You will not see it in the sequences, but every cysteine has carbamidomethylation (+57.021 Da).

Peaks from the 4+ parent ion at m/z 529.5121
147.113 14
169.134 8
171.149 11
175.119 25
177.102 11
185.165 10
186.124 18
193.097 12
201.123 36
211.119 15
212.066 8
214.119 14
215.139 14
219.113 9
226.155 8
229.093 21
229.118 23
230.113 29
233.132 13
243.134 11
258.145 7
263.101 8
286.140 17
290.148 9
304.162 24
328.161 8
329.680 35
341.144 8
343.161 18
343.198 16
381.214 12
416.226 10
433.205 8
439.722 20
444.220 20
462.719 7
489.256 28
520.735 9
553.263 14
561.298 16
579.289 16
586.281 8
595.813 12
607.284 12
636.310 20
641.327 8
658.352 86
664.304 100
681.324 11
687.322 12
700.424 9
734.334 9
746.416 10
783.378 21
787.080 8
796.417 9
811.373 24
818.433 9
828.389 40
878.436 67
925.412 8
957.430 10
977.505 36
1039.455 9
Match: ARESYGFNNVVGYPKEER
Probability: 0.99
Elemental formula: C93H139N27O30 | Theoretical neutral mass: 2114.0181 Da | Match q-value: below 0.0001 | Source protein: Dimethylglycine dehydrogenase, mitochondrial (dmgdh, A0A8C4DC00) | Measured neutral mass: 2114.019 Da
Identified fragments:
147.113 14 ?
169.134 8 ?
171.149 11 ?
175.119 25 y1
177.102 11 ?
185.165 10 ?
186.124 18 internal NV-CO
193.097 12 ?
201.123 36 ?
211.119 15 b2-NH3
212.066 8 ?
214.119 14 internal NV
215.139 14 ?
219.113 9 ?
226.155 8 internal PK
229.093 21 internal NN
229.118 23 ?
230.113 29 ?
233.132 13 ?
243.134 11 ?
258.145 7 internal KE
263.101 8 ?
286.140 17 ?
290.148 9 ?
304.162 24 y2
328.161 8 internal NNV
329.680 35 y5^2
341.144 8 ?
343.161 18 ?
343.198 16 ?
381.214 12 ?
416.226 10 a4
433.205 8 y3
439.722 20 y7^2
444.220 20 b4
462.719 7 ?
489.256 28 y8^2
520.735 9 ?
553.263 14 ?
561.298 16 y4
579.289 16 a5
586.281 8 ?
595.813 12 y10^2
607.284 12 b5
636.310 20 a6
641.327 8 y5-NH3
658.352 86 y5
664.304 100 b6
681.324 11 ?
687.322 12 ?
700.424 9 ?
734.334 9 ?
746.416 10 ?
783.378 21 a7
787.080 8 ?
796.417 9 ?
811.373 24 b7
818.433 9 ?
828.389 40 ?
878.436 67 y7
925.412 8 b8
957.430 10 ?
977.505 36 y8
1039.455 9 b9

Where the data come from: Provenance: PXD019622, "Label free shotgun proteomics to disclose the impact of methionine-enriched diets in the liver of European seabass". Species: Dicentrarchus labrax. Conditions of this sample: material: liver; time: 85 days of feeding. The protease used was trypsin. MS used: Q Exactive.